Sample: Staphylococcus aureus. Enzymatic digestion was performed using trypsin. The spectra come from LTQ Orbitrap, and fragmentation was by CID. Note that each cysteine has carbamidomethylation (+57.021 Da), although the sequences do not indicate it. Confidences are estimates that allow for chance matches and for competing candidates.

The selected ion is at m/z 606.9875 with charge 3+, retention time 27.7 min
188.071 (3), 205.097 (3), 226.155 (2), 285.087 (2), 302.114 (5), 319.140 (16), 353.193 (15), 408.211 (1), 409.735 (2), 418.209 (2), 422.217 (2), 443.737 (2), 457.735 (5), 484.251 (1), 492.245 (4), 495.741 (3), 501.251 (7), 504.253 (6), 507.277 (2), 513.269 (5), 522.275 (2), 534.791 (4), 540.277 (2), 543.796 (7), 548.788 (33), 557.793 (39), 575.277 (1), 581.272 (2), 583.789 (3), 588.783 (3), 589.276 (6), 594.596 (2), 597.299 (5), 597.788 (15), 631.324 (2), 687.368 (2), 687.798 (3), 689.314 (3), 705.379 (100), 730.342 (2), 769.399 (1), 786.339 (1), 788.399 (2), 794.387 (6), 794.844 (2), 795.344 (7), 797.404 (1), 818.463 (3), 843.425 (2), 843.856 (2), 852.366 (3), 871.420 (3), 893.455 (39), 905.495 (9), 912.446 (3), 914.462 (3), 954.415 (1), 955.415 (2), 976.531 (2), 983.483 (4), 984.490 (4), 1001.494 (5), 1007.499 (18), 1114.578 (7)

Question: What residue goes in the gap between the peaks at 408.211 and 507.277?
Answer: Gap: 99.066 | Match: valine (V) | Residue mass: 99.068

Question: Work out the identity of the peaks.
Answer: 408.211 [y4] | 507.277 [y5 +V] | 705.379 [y7 +PT] | 353.193 [y7 2+] | 818.463 [y8 +I] | 409.735 [y8 2+] | 905.495 [y9 +S] | 976.531 [y10 +A] | 797.404 [y15 2+] | 226.155 [b2 +PK] | 730.342 [b6] | 843.425 [b7 +L] | 422.217 [b7 2+] | 914.462 [b8 +A] | 457.735 [b8 2+] | 1001.494 [b9 +S] | 501.251 [b9 2+] | 1114.578 [b10 +I] | 557.793 [b10 2+] | 687.368 [y7-H2O] | 788.399 [y15-H2O 2+] | 983.483 [b9-H2O] | 492.245 [b9-H2O 2+] | 548.788 [b10-H2O 2+] | 689.314 [internal PDYELA] | 984.490 [b9-H2O isotope]

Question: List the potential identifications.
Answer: PKPDYELASIPTVSSSK
ID confidence: 0.99
Other contenders: none

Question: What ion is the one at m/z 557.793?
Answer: m/z 557.793 is b10 2+: the first 10 residues (PKPDYELASI), charge 2+.